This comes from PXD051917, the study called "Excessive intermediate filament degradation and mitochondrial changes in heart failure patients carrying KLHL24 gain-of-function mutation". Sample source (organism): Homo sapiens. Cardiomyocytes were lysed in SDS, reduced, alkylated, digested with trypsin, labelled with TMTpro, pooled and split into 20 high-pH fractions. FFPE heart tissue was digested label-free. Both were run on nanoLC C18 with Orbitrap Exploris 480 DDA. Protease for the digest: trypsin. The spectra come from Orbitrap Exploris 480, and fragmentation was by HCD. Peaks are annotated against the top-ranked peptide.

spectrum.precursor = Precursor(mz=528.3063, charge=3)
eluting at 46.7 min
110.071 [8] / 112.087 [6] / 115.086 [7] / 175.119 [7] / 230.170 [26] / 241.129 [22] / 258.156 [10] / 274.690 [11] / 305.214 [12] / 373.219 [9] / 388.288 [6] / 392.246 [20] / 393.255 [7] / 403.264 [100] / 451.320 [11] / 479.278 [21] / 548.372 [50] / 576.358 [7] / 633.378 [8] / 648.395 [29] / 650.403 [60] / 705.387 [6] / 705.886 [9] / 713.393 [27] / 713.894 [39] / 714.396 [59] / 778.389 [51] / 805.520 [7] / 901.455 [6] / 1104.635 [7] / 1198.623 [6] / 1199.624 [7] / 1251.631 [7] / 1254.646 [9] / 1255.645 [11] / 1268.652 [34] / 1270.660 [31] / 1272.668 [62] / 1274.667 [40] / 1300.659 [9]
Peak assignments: 451.320 = y1 +K[+304.2071]; 548.372 = y2 +P; 274.690 = y2²⁺; 805.520 = y4 +TR; 403.264 = y4²⁺; 1104.635 = y7 +PSD; 392.246 = b1 +[+304.2071]-S; 479.278 = b2 +S; 778.389 = b5 +PSD; 112.087 = immonium R-NH3; 305.214 = intact tag
Candidates:
1) [+304.2071]-SSPSDTRPK[+304.2071] [confident, 99%]
Modifications: a TMTpro tag on the N-terminus and a TMTpro tag on K9 | Chemical formula: C55[13C]14H117N15[15N]4O22 | Explained intensity: 34% | Protein: PHD finger protein 6 (PHF6, Q8IWS0) | Measured neutral mass: 1581.897 Da | Residues whose order the peaks leave open: P3-D5, T6-R7